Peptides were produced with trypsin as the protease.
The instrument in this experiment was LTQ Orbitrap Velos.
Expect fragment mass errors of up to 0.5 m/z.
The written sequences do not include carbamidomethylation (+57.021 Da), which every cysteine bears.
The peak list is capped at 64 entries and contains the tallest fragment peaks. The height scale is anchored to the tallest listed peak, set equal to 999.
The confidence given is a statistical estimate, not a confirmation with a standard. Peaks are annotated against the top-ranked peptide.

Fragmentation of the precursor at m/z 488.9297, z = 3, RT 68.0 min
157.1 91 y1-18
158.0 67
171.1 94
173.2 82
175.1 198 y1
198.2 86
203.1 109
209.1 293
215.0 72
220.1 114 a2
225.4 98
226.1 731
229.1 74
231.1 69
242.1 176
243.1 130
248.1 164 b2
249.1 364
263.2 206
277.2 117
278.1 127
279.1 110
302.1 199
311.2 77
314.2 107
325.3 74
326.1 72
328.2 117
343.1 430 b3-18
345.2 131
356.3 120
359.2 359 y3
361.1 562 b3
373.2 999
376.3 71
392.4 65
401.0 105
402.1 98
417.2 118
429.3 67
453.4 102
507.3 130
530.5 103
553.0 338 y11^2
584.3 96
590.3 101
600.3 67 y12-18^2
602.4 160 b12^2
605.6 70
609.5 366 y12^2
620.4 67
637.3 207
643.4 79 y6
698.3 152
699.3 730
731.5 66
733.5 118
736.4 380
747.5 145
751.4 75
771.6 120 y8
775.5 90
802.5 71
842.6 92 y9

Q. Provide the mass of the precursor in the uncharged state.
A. Neutral mass = 3 × (m/z − 1.00728) = 1463.767 Da.

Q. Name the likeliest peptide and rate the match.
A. CSLYVAAGGVKPSR
Chance of being right: 98%

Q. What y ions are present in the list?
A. y1, y3, y6, y8, y9, y11 and y12.

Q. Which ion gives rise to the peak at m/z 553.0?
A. m/z: 553.0 | Ion: y11^2 | Description: the last 11 residues (YVAAGGVKPSR), charge 2+

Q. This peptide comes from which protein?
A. Malic enzyme, NAD binding domain family protein (CGC21_16025, A0A3S7WY68), residues 178 to 191 (not unique: other genes encoding it, 2).